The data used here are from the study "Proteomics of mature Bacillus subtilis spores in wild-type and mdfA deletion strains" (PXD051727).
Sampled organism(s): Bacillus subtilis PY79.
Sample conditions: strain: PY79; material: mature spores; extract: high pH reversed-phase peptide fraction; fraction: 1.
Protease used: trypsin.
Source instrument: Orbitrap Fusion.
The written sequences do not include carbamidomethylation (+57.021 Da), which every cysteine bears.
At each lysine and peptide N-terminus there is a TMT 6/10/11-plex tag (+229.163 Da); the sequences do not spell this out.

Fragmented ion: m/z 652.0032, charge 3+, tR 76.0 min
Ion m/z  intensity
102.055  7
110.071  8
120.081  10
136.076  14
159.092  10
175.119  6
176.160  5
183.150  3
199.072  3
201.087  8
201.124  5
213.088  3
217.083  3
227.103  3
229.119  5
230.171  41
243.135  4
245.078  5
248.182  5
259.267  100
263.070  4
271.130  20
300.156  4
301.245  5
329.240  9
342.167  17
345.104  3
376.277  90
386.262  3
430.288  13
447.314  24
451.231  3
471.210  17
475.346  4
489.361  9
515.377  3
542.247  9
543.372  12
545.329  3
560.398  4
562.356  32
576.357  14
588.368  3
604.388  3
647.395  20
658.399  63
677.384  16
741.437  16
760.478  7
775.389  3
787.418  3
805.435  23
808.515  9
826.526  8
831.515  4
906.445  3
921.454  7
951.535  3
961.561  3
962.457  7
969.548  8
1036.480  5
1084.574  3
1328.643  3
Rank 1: VTLDM[+15.9949]LDDEDWK (very high)
Modified residues: oxidation on M5; Chemical formula: C80[13C]8H138N16[15N]2O29S; Monoisotopic mass: 1952.9807 Da; Mass error: +3.6 ppm; Cleavages seen: 10 of 11; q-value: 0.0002; Protein match: Uncharacterized protein YpgR (ypgR, P54169); Protein positions: 210-221; Precursor neutral mass: 1952.988 Da; Residues whose order the peaks leave open: D8-E9
Assignments:
376.277: y1
562.356: y2
677.384: y3
921.454: y5
1036.480: y6
329.240: b1
430.288: b2
543.372: b3
658.399: b4
805.435: b5
545.329: y2-NH3
741.437: b5-CH4SO
787.418: b5-H2O
969.548: b7-CH4SO
1084.574: b8-CH4SO
1328.643: b10-CH4SO
301.245: a1
515.377: a3
102.055: imm E
159.092: imm W
230.171: tag ion